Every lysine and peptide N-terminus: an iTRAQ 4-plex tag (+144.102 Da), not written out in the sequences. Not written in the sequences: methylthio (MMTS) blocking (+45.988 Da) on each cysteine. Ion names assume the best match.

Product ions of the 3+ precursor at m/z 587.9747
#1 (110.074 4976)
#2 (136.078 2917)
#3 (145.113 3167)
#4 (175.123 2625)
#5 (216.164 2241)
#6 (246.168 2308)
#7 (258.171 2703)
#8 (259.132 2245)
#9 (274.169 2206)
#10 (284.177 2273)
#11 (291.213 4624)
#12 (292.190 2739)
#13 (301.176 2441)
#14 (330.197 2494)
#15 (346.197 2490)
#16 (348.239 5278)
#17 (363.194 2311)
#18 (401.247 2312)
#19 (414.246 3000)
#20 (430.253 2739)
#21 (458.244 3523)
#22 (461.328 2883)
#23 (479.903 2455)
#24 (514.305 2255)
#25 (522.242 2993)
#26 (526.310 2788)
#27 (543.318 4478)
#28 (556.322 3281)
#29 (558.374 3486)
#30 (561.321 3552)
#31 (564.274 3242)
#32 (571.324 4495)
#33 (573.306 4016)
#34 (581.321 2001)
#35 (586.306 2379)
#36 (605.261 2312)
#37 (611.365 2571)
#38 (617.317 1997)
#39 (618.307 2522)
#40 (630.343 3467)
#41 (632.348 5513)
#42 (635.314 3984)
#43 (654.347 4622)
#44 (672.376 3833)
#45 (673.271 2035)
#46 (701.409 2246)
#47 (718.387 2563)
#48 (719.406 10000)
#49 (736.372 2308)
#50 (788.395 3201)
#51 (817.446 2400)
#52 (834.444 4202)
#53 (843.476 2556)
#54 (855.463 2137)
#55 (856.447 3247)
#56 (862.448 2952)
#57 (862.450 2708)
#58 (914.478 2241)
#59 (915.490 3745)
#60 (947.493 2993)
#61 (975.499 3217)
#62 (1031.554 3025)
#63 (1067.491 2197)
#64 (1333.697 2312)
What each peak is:
y3 +TSR: 363.194
y7: 719.406
y8 +H: 856.447
b3 +M(ox)ET: 522.242
b4 +I: 635.314
b5 +T: 736.372
y5-H2O: 543.318
b4-H2O: 617.317
immonium H: 110.074
Top candidate: M(ox)ETITIGHSAVVTSR
Estimated probability: 90%
PTMs: oxidation on M1; Molecular formula: C71[13C]3H128N21[15N]O25S

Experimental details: The sample analysed here came from Acidithiobacillus ferrooxidans ATCC 53993. Cells washed, sonicated; proteins precipitated, reduced (TCEP), alkylated (MMTS), trypsin-digested, iTRAQ 4-plex labelled (114 control, 115 adapted 100 mM CdSO4, 116 75 mM CdSO4 shock), pooled; nanoLC C18 250 min gradient, TripleTOF 5600 IDA. Sample conditions: strain: ATCC 53993; material: cells; itraq mix: control (114), adapted to 100 mM CdSO4 (115), 60 min shock in 75 mM CdSO4 (116). Digest: trypsin. Spectra were acquired on TripleTOF 5600.